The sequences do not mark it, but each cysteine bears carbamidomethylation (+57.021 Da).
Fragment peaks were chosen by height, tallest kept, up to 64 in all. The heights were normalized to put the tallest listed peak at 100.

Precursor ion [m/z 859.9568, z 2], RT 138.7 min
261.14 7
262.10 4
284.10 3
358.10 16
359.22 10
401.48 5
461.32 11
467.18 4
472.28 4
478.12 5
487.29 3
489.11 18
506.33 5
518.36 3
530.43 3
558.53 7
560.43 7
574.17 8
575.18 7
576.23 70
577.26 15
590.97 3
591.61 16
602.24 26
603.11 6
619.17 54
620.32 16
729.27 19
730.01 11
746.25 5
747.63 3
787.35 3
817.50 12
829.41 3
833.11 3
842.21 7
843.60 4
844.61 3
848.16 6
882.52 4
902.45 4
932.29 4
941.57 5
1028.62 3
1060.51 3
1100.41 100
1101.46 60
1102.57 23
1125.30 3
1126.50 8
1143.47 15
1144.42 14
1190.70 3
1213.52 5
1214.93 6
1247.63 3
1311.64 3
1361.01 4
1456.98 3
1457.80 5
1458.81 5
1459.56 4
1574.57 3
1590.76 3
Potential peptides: {"NFPFLPADQIPAFNK": "99%"}
Monoisotopic mass: 1717.8828 Da
Error: +9.5 ppm
Share of listed intensity explained: 66%
Bond coverage: 8 of 14
Precursor neutral mass: 1717.899 Da
Order taken from the database: N1-F2, P3-F4, P6-A7, Q9-I10, P11-A12, N14-K15
Annotated peaks: {"y2": 261.14, "y5": 576.23, "y7": 817.50, "y8": 932.29, "y10": 1100.41, "y11": 1213.52, "y13": 1457.80, "y13++": 729.27, "b4": 506.33, "b5": 619.17, "b7": 787.35, "b8": 902.45, "b10": 1143.47, "b12": 1311.64, "y4-H2O": 461.32, "b4-NH3": 489.11, "b5-NH3": 602.24, "b10-NH3": 1126.50, "a4": 478.12, "y5 M+1": 577.26, "b5-NH3 M+1": 603.11, "b5 M+1": 620.32, "y10 M+1": 1101.46}

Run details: Organism(s): Escherichia coli. Sample details: material: cells. Enzyme used for proteolysis: trypsin. Spectra were recorded on LTQ Orbitrap Elite using CID fragmentation. Expect fragment mass errors of up to 0.5 m/z.